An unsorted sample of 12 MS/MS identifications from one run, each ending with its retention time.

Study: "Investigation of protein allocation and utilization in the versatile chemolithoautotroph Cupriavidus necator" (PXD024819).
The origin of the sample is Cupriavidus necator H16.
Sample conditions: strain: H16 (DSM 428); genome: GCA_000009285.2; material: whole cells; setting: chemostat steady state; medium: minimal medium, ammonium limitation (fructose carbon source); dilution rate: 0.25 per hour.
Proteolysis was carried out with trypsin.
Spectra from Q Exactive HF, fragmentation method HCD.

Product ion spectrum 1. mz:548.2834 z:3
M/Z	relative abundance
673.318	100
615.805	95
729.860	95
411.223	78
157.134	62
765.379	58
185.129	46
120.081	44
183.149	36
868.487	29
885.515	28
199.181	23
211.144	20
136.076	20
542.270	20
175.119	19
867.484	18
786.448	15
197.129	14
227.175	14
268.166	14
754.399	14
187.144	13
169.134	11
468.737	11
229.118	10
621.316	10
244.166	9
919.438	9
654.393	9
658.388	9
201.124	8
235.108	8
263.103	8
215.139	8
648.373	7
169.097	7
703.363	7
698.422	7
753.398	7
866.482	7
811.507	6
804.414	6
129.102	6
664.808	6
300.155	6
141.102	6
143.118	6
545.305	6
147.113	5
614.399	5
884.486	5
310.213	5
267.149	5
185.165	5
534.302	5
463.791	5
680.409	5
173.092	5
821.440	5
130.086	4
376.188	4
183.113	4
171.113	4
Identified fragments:
m/z 120.081: imm F
m/z 157.134: a2
m/z 175.119: y1
m/z 185.129: b2
m/z 201.124: internal ID-CO
m/z 229.118: internal ID
m/z 235.108: internal DF-CO
m/z 263.103: internal DF
m/z 300.155: internal AID
m/z 376.188: internal IDF
m/z 411.223: y7^2+
m/z 468.737: y8^2+
m/z 542.270: y9^2+
m/z 615.805: y10^2+
m/z 664.808: y11-NH3^2+
m/z 673.318: y11^2+
m/z 703.363: y6-NH3
m/z 729.860: y12^2+
m/z 765.379: y13^2+
m/z 804.414: y7-NH3
m/z 821.440: y7
m/z 919.438: y8-NH3
Proposed peptide: LAIDFFDTGFANRR
Estimated confidence: confident, 99%
RT (min): 53.0

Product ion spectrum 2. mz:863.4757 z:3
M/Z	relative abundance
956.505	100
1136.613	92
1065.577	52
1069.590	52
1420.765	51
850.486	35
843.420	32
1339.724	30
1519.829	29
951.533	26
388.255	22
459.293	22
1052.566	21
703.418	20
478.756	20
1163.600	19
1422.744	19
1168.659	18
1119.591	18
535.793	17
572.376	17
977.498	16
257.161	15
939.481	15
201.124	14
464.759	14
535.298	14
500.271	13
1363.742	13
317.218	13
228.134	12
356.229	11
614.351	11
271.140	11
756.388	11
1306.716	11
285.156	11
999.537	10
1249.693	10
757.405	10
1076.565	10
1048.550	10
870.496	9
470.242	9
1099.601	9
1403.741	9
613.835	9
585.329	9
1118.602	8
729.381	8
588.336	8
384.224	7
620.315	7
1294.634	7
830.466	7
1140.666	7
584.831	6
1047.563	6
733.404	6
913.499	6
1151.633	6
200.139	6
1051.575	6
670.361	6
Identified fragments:
m/z 200.139: internal NL-CO
m/z 201.124: b2
m/z 228.134: internal NL
m/z 271.140: internal VGGG
m/z 285.156: internal GGGI
m/z 317.218: y3
m/z 388.255: y4
m/z 459.293: y5
m/z 470.242: b9-NH3^2+
m/z 478.756: b9^2+
m/z 535.298: b10^2+
m/z 572.376: y6
m/z 584.831: b11^2+
m/z 585.329: b11^2+ 13C
m/z 614.351: b6
m/z 670.361: b14^2+
m/z 703.418: y7
m/z 729.381: b7
m/z 843.420: b8
m/z 850.486: y8
m/z 939.481: b9-NH3
m/z 951.533: y9
m/z 956.505: b9
m/z 1047.563: y10-H2O
m/z 1048.550: y10-NH3
m/z 1051.575: b10-H2O
m/z 1052.566: b10-NH3
m/z 1065.577: y10
m/z 1069.590: b10
m/z 1118.602: y11-H2O
m/z 1119.591: y11-NH3
m/z 1136.613: y11
m/z 1140.666: a11
m/z 1151.633: b11-NH3
m/z 1168.659: b11
m/z 1249.693: y12
m/z 1306.716: y13
m/z 1339.724: b14
m/z 1363.742: y14
m/z 1403.741: y15-NH3
m/z 1420.765: y15
m/z 1519.829: y16
Proposed peptide: SLADKVDNLIVGGGIANTFMLAAGLK
Estimated confidence: confident, 99%
RT (min): 70.8

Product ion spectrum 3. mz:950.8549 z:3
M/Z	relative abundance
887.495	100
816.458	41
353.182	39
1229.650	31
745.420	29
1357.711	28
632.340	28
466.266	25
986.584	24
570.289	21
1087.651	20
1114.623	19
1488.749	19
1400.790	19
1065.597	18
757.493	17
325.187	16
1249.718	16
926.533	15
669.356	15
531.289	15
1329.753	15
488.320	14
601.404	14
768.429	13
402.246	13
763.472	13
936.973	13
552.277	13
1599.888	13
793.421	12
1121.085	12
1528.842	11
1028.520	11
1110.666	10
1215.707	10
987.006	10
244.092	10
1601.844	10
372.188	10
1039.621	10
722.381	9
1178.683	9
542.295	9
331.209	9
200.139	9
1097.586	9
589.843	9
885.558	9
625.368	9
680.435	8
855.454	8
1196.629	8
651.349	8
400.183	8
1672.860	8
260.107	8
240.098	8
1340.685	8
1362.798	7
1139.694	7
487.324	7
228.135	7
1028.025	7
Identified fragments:
m/z 200.139: internal QV-CO
m/z 228.135: internal QV
m/z 244.092: b3
m/z 260.107: internal MQ
m/z 331.209: y3
m/z 372.188: a5
m/z 400.183: b5
m/z 402.246: y4
m/z 531.289: y5
m/z 542.295: a7
m/z 552.277: b7-H2O
m/z 570.289: b7
m/z 632.340: y6
m/z 651.349: b8-H2O
m/z 669.356: b8
m/z 745.420: y7
m/z 768.429: b9
m/z 816.458: y8
m/z 855.454: b10
m/z 887.495: y9
m/z 1065.597: b12
m/z 1097.586: y11-NH3
m/z 1114.623: y11
m/z 1178.683: b13
m/z 1229.650: y12
m/z 1249.718: b14
m/z 1340.685: y13-NH3
m/z 1357.711: y13
m/z 1362.798: b15
m/z 1488.749: y14
m/z 1601.844: y15
m/z 1672.860: y16
Proposed peptide: AGDGVGIVVSPLIALMQDQVAALTEAGVR
Estimated confidence: confident, 99%
RT (min): 86.5

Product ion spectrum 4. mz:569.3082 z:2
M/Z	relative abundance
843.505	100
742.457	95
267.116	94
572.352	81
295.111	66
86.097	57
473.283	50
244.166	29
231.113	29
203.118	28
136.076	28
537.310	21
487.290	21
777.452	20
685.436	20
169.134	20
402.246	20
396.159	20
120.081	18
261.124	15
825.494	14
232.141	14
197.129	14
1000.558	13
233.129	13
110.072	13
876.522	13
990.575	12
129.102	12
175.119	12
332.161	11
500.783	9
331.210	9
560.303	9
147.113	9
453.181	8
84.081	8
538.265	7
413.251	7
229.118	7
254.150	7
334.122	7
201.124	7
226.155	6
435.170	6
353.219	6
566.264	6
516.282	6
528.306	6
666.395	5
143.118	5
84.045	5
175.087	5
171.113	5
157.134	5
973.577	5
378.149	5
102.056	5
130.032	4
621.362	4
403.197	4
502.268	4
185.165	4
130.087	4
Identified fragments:
m/z 86.097: imm L/I
m/z 120.081: imm F
m/z 143.118: internal GI-CO
m/z 171.113: internal GI
m/z 175.119: y1
m/z 231.113: b2-CH4SO
m/z 232.141: y2
m/z 267.116: a2
m/z 295.111: b2
m/z 331.210: y3
m/z 332.161: b3-CH4SO
m/z 378.149: b3-H2O
m/z 396.159: b3
m/z 402.246: y4
m/z 413.251: y9-H2O^2+
m/z 435.170: b4-H2O
m/z 453.181: b4
m/z 473.283: y5
m/z 502.268: b5-CH4SO
m/z 537.310: precursor-CH4SO^2+
m/z 560.303: precursor-H2O^2+
m/z 566.264: b5
m/z 572.352: y6
m/z 685.436: y7
m/z 742.457: y8
m/z 825.494: y9-H2O
m/z 843.505: y9
m/z 990.575: y10
Proposed peptide: M(ox)FTGIVAAVGR
Estimated confidence: confident, 99%
RT (min): 40.5

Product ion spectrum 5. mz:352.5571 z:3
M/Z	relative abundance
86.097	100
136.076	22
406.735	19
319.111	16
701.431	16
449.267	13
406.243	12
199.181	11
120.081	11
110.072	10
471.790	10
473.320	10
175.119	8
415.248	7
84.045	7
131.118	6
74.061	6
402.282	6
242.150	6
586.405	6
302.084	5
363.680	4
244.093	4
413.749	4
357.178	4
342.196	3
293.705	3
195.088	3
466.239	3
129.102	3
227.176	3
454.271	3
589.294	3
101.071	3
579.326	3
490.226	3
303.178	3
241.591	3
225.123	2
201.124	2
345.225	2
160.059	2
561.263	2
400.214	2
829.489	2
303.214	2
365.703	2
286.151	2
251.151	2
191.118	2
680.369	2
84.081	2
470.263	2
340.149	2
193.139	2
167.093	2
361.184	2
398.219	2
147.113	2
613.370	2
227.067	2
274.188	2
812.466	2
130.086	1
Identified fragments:
m/z 74.061: y1^2+
m/z 84.045: imm Q-NH3
m/z 84.081: imm K-NH3
m/z 86.097: imm L/I
m/z 101.071: imm Q
m/z 129.102: y1-H2O
m/z 130.086: y1-NH3
m/z 147.113: y1
m/z 199.181: a2
m/z 227.176: b2
m/z 242.150: internal LQ
m/z 244.093: internal QD
m/z 293.705: y5^2+
m/z 303.214: y2
m/z 357.178: internal LQD
m/z 402.282: y3
m/z 406.243: y7-H2O^2+
m/z 406.735: y7-NH3^2+
m/z 415.248: y7^2+
m/z 470.263: b4
m/z 471.790: y8^2+
m/z 473.320: y4
m/z 586.405: y5
m/z 701.431: y6
m/z 812.466: y7-NH3
m/z 829.489: y7
Proposed peptide: ILQDLAVRK
Estimated confidence: confident, 99%
RT (min): 26.6

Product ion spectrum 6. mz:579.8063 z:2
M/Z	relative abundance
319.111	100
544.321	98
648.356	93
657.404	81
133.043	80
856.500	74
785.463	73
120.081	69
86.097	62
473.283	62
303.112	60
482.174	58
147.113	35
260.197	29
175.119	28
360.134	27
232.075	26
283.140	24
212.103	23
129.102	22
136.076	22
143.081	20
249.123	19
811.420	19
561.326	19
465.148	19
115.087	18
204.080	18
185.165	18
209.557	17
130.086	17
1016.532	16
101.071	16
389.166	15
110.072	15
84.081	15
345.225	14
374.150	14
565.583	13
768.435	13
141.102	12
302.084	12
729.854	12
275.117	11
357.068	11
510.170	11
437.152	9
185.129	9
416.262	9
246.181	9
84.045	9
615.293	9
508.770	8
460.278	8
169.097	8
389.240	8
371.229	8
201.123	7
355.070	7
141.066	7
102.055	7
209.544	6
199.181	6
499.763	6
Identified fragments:
m/z 84.045: imm Q-NH3
m/z 86.097: imm L/I
m/z 101.071: imm Q
m/z 115.087: a2
m/z 133.043: imm C(cam)
m/z 143.081: b2
m/z 175.119: y1
m/z 185.129: internal LA
m/z 204.080: internal AC(cam)-CO
m/z 232.075: internal AC(cam)
m/z 275.117: a3
m/z 303.112: b3
m/z 345.225: y3
m/z 360.134: internal C(cam)AQ
m/z 374.150: b4
m/z 416.262: y4
m/z 473.283: y5
m/z 508.770: y10^2+
m/z 544.321: y6
m/z 615.293: b6
m/z 657.404: y7
m/z 768.435: y8-NH3
m/z 785.463: y8
m/z 856.500: y9
m/z 1016.532: y10
Proposed peptide: AAC(cam)AQLAGAGIR
Estimated confidence: confident, 99%
RT (min): 27.3

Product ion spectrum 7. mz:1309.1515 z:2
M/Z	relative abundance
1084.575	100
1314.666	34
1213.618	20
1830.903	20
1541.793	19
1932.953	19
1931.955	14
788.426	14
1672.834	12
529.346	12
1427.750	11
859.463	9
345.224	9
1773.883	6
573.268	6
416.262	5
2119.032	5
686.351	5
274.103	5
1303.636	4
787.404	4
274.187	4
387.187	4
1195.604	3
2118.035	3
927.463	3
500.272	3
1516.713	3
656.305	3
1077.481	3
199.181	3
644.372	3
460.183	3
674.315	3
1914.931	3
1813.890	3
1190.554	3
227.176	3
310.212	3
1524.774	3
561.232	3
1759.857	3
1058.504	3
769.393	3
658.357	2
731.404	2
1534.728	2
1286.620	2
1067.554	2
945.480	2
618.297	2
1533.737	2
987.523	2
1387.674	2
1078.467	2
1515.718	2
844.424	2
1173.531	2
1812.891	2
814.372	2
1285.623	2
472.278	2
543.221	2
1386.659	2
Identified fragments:
m/z 199.181: a2
m/z 227.176: b2
m/z 274.103: internal SGE
m/z 274.187: y2
m/z 345.224: y3
m/z 387.187: internal ISGE
m/z 416.262: y4
m/z 460.183: internal SGEW
m/z 472.278: a5
m/z 500.272: b5
m/z 529.346: y5
m/z 644.372: y6
m/z 658.357: a6
m/z 686.351: b6
m/z 731.404: y7
m/z 769.393: b7-H2O
m/z 787.404: b7
m/z 788.426: y8
m/z 844.424: b8
m/z 859.463: y9
m/z 927.463: b9-H2O
m/z 987.523: y10
m/z 1058.504: b10-H2O
m/z 1067.554: y11-NH3
m/z 1084.575: y11
m/z 1173.531: b11-NH3
m/z 1190.554: b11
m/z 1195.604: y12-H2O
m/z 1213.618: y12
m/z 1285.623: b12-H2O
m/z 1286.620: b12-NH3
m/z 1303.636: b12
m/z 1314.666: y13
m/z 1427.750: y14
m/z 1515.718: b14-H2O
m/z 1516.713: b14-NH3
m/z 1524.774: y15-NH3
m/z 1533.737: b14
m/z 1534.728: b14 13C
m/z 1541.793: y15
m/z 1672.834: y16
m/z 1773.883: y17
m/z 1812.891: y18-H2O
m/z 1813.890: y18-NH3
m/z 1830.903: y18
m/z 1914.931: y19-NH3
m/z 1931.955: y19
m/z 1932.953: y19 13C
m/z 2118.035: y20
m/z 2119.032: y20 13C
Proposed peptide: LISGEWTGTMNLTEPQAGSDLAAVR
Estimated confidence: confident, 99%
RT (min): 53.7

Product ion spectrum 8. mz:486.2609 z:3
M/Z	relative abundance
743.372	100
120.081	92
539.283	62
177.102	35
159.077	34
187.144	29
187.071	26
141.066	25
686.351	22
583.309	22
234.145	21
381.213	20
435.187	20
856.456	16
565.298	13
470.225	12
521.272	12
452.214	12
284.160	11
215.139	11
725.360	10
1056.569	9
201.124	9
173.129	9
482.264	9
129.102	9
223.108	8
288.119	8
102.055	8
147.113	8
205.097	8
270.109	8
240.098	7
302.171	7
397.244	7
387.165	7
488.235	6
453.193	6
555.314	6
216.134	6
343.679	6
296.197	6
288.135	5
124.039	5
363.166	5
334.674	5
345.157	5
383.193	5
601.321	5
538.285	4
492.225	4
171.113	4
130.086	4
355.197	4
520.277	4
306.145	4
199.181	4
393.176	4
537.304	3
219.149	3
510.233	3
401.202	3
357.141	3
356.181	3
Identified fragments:
m/z 102.055: imm E
m/z 120.081: imm F
m/z 129.102: y1-H2O
m/z 130.086: y1-NH3
m/z 147.113: y1
m/z 159.077: a2
m/z 171.113: internal IG
m/z 173.129: internal LS-CO
m/z 177.102: internal GF-CO
m/z 187.071: b2
m/z 187.144: internal TL-CO
m/z 201.124: internal LS
m/z 205.097: internal GF
m/z 215.139: internal TL
m/z 216.134: y2-H2O
m/z 234.145: y2
m/z 270.109: b3-H2O
m/z 284.160: internal TLS-H2O
m/z 288.119: b3
m/z 288.135: internal FGT-H2O
m/z 302.171: internal TLS
m/z 306.145: internal FGT
m/z 334.674: y6-H2O^2+
m/z 343.679: y6^2+
m/z 363.166: internal GFGT
m/z 381.213: y3
m/z 383.193: b4-H2O
m/z 393.176: internal GTFS
m/z 401.202: b4
m/z 470.225: b5-H2O
m/z 482.264: y4
m/z 488.235: b5
m/z 520.277: y10-NH3^2+
m/z 521.272: y5-H2O
m/z 539.283: y5
m/z 583.309: b6-H2O
m/z 601.321: b6
m/z 686.351: y6
m/z 725.360: y7-H2O
m/z 743.372: y7
m/z 856.456: y8
m/z 1056.569: y10
Proposed peptide: GETLSLIGFGTFSK
Estimated confidence: confident, 99%
RT (min): 57.3

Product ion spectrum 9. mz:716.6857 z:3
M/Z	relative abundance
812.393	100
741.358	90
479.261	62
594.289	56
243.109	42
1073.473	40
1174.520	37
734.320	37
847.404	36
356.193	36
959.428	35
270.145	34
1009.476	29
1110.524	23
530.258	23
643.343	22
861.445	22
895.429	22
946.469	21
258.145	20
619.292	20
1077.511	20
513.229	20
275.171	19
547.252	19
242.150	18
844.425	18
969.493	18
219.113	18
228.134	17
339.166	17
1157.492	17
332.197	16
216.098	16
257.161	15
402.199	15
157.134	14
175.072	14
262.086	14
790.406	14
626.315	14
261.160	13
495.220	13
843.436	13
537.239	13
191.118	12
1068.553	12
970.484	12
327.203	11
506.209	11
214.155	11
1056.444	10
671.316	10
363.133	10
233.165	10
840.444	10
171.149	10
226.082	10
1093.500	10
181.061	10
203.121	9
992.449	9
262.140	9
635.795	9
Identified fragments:
m/z 175.072: b2
m/z 191.118: internal FA-CO
m/z 214.155: internal QL-CO
m/z 216.098: internal TN
m/z 219.113: internal FA
m/z 228.134: internal LN
m/z 233.165: internal LF-CO
m/z 242.150: internal QL
m/z 243.109: internal NQ
m/z 257.161: y2-H2O
m/z 258.145: y2-NH3
m/z 261.160: internal LF
m/z 262.086: internal NM(ox)
m/z 270.145: b3-H2O
m/z 275.171: y2
m/z 332.197: internal LFA
m/z 356.193: internal LNQ
m/z 363.133: internal TNM(ox)
m/z 402.199: b4
m/z 479.261: y4
m/z 513.229: b5-NH3
m/z 530.258: b5
m/z 537.239: y9^2+
m/z 594.289: y5
m/z 626.315: b6-NH3
m/z 635.795: y11-NH3^2+
m/z 643.343: b6
m/z 671.316: y12-NH3^2+
m/z 741.358: y6
m/z 790.406: b7
m/z 812.393: y7
m/z 843.436: b8-H2O
m/z 844.425: b8-NH3
m/z 861.445: b8
m/z 895.429: y8-CH4SO
m/z 959.428: y8
m/z 1009.476: y9-CH4SO
m/z 1056.444: y9-NH3
m/z 1073.473: y9
m/z 1110.524: y10-CH4SO
m/z 1157.492: y10-NH3
m/z 1174.520: y10
Proposed peptide: SSLNQLFALTNM(ox)AFDGFQK
Estimated confidence: confident, 99%
Probably co-isolated: VVQLGDEVEVMVLDIDEDK, charge 3, m/z 715.69; its peaks: y2 262.140, b3 327.203, y4 506.209, y5 619.292, y6 734.320, b8 840.444, y7 847.404, y8 946.469, b9 969.493, b10 1068.553, y9 1077.511
RT (min): 67.2

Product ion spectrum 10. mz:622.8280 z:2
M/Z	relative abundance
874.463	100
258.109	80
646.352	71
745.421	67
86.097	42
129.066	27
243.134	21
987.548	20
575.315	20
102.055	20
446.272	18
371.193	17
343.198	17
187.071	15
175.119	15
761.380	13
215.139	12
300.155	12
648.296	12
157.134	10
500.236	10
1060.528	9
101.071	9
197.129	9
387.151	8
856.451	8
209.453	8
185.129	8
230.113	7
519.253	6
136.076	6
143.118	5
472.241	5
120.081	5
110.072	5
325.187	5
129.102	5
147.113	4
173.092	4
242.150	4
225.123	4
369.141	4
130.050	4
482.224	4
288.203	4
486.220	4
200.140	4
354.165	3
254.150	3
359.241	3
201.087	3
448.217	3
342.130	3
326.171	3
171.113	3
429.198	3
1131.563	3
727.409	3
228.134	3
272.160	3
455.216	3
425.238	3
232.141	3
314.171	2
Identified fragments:
m/z 86.097: imm L/I
m/z 101.071: a2
m/z 102.055: imm E
m/z 129.066: b2
m/z 143.118: internal VA-CO
m/z 157.134: internal AI-CO
m/z 171.113: internal VA
m/z 173.092: internal AE-CO
m/z 175.119: y1
m/z 185.129: internal AI
m/z 187.071: internal GE
m/z 201.087: internal AE
m/z 215.139: internal EI-CO
m/z 225.123: internal EI-H2O
m/z 230.113: a3
m/z 243.134: internal EI
m/z 254.150: internal SAI-H2O
m/z 258.109: b3
m/z 272.160: internal SAI
m/z 288.203: y2
m/z 300.155: internal GEI
m/z 343.198: a4
m/z 359.241: y3
m/z 371.193: b4
m/z 429.198: internal GEIE
m/z 446.272: y4
m/z 472.241: a5
m/z 482.224: b5-H2O
m/z 500.236: b5
m/z 575.315: y5
m/z 646.352: y6
m/z 727.409: y7-H2O
m/z 745.421: y7
m/z 856.451: y8-H2O
m/z 874.463: y8
m/z 987.548: y9
Proposed peptide: AGEIEVAESAIR
Estimated confidence: confident, 99%
RT (min): 36.6

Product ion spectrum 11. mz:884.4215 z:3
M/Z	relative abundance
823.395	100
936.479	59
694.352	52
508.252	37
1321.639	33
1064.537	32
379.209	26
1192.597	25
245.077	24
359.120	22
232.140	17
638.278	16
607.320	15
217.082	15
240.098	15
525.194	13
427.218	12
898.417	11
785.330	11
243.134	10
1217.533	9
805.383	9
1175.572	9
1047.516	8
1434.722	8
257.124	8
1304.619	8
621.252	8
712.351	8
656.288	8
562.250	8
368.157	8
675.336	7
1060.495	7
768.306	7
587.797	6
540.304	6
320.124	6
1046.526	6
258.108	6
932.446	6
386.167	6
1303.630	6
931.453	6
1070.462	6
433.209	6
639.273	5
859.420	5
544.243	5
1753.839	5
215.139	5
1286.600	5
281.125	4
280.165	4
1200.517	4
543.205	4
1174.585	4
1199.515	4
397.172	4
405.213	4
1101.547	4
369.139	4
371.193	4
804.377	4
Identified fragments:
m/z 215.139: internal IE-CO
m/z 217.082: a2
m/z 232.140: y2
m/z 240.098: internal EQ-H2O
m/z 243.134: internal IE
m/z 245.077: b2
m/z 257.124: internal QQ
m/z 258.108: internal EQ
m/z 320.124: internal GDF
m/z 359.120: b3
m/z 368.157: internal EQQ-H2O
m/z 371.193: internal IEQ
m/z 379.209: y3
m/z 386.167: internal EQQ
m/z 427.218: internal PSIE
m/z 433.209: internal LGDF
m/z 508.252: y4
m/z 525.194: b5-H2O
m/z 540.304: internal PSIEL
m/z 543.205: b5
m/z 587.797: y10-H2O^2+
m/z 607.320: y5
m/z 638.278: b6-H2O
m/z 656.288: b6
m/z 694.352: y6
m/z 768.306: b7-NH3
m/z 785.330: b7
m/z 805.383: y7-H2O
m/z 823.395: y7
m/z 898.417: b8
m/z 936.479: y8
m/z 1046.526: y9-H2O
m/z 1047.516: y9-NH3
m/z 1064.537: y9
m/z 1070.462: b10
m/z 1174.585: y10-H2O
m/z 1175.572: y10-NH3
m/z 1192.597: y10
m/z 1199.515: b11-H2O
m/z 1200.517: b11-NH3
m/z 1217.533: b11
m/z 1303.630: y11-H2O
m/z 1304.619: y11-NH3
m/z 1321.639: y11
m/z 1434.722: y12
m/z 1753.839: y15
Proposed peptide: DENPSIELGDFIEQQIESVEFGR
Estimated confidence: confident, 99%
RT (min): 82.7

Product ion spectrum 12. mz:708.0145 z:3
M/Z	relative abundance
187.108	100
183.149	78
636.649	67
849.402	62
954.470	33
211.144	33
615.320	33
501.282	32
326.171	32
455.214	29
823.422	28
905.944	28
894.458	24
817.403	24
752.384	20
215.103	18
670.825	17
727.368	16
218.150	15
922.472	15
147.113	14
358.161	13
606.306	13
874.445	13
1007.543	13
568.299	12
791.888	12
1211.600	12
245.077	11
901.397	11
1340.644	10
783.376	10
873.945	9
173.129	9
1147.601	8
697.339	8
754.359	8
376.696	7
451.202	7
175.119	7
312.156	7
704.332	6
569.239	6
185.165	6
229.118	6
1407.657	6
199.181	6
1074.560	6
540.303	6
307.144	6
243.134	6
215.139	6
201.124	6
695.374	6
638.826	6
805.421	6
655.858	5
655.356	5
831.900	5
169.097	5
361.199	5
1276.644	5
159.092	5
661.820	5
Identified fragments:
m/z 147.113: y1
m/z 159.092: imm W
m/z 183.149: internal PL-CO
m/z 187.108: a2
m/z 201.124: y2-NH3
m/z 211.144: internal PL
m/z 215.103: b2
m/z 215.139: internal EI-CO
m/z 218.150: y2
m/z 229.118: internal LD
m/z 243.134: internal EI
m/z 245.077: internal DE
m/z 312.156: b3
m/z 326.171: internal PLD
m/z 358.161: internal LDE
m/z 376.696: y6^2+
m/z 455.214: internal PLDE
m/z 501.282: y4
m/z 568.299: internal PLDEI
m/z 606.306: y11^2+
m/z 615.320: y5
m/z 636.649: y17^3+
m/z 638.826: y12-CH4SO^2+
m/z 661.820: y12-H2O^2+
m/z 670.825: y12^2+
m/z 697.339: internal PLDEIE
m/z 727.368: y13^2+
m/z 752.384: y6
m/z 754.359: b14^2+
m/z 783.376: y14-NH3^2+
m/z 791.888: y14^2+
m/z 817.403: y15-CH4SO^2+
m/z 823.422: y7
m/z 849.402: y15^2+
m/z 873.945: y16-CH4SO^2+
m/z 874.445: y16-CH4SO^2+ 13C
m/z 894.458: y8
m/z 905.944: y16^2+
m/z 922.472: y17-CH4SO^2+
m/z 954.470: y17^2+
m/z 1007.543: y9
m/z 1147.601: y11-CH4SO
m/z 1211.600: y11
m/z 1276.644: y12-CH4SO
m/z 1340.644: y12
Proposed peptide: DVPLDEIEGM(ox)LAAHNPWAK
Estimated confidence: confident, 99%
RT (min): 59.3